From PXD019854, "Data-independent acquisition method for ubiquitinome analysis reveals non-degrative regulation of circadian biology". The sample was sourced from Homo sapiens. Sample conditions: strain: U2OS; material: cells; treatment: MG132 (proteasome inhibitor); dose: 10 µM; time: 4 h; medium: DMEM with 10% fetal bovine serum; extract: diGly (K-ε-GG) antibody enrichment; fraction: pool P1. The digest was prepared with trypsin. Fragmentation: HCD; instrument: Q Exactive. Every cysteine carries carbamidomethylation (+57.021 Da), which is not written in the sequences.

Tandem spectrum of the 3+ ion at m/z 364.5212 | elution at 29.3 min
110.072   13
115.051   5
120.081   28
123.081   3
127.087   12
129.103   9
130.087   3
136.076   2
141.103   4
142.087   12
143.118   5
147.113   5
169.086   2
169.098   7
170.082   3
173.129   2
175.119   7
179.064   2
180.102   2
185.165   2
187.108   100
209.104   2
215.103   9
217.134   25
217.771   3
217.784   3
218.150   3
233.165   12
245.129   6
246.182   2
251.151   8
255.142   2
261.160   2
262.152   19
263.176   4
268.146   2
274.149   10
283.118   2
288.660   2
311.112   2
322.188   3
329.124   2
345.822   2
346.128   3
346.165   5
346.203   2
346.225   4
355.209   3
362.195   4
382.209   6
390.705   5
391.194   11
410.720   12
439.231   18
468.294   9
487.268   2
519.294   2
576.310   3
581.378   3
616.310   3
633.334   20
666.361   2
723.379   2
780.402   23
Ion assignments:
* 120.081 = imm(F)
* 175.119 = y1
* 187.108 = a2
* 215.103 = b2
* 217.134 = internal PF-CO
* 245.129 = internal PF
* 262.152 = y2
* 390.705 = y5 2+
* 391.194 = y3
* 439.231 = y6 2+
* 487.268 = internal PFK[GG]
* 616.310 = y4-NH3
* 633.334 = y4
* 780.402 = y5
Hits:
- DVPFK[GG]ESR, 0.99
Mass error: +1.0 ppm
Cleavages seen: 6 of 7
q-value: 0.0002
From protein: Maestro heat-like repeat-containing protein family member 1 (MROH1, Q8NDA8)
Position in protein: 1173-1180
Organism: Homo sapiens
Observed mass: 1090.542 Da